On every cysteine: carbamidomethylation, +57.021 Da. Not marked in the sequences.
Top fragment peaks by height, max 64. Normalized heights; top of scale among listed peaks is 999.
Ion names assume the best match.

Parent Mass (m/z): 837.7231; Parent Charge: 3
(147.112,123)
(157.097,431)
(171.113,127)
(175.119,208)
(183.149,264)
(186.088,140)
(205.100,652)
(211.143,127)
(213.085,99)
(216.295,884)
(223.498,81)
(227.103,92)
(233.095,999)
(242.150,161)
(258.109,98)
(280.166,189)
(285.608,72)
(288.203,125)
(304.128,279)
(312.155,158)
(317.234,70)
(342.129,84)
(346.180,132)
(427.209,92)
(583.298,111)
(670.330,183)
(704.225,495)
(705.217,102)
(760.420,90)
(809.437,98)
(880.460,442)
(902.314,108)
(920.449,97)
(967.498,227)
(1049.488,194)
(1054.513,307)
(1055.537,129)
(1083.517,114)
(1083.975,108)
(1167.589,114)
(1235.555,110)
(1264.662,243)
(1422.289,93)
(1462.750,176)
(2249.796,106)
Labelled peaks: [(157.097, "internal GV"), (175.119, "y1"), (183.149, "internal LP-CO"), (205.100, "a2"), (211.143, "internal LP"), (213.085, "internal DP"), (227.103, "internal PE"), (233.095, "b2"), (342.129, "internal PED"), (346.180, "b3"), (427.209, "y3"), (583.298, "y5"), (670.330, "y6"), (880.460, "y8"), (967.498, "y9"), (1054.513, "y10"), (1167.589, "y11"), (1264.662, "y12"), (1462.750, "y14")]
Proposed peptide: TMLPEDCSDPTPLSSPLSGVHDR
Certainty: secure
Modifications: only the fixed ones
Calculated mass: 2510.1417 Da
Mass error: +2.3 ppm
Explained intensity: 53%
Bonds covered: 12 of 22
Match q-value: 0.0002
From protein: Beta-galactosidase (GLB1, Q58D55)
Residues: 419-441

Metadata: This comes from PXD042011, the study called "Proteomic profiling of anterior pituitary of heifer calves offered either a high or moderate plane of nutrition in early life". The sample originates from Bos taurus. Experimental condition: material: anterior pituitary; time: 21 weeks of age. The protease used was trypsin. Acquisition: HCD on Q Exactive HF.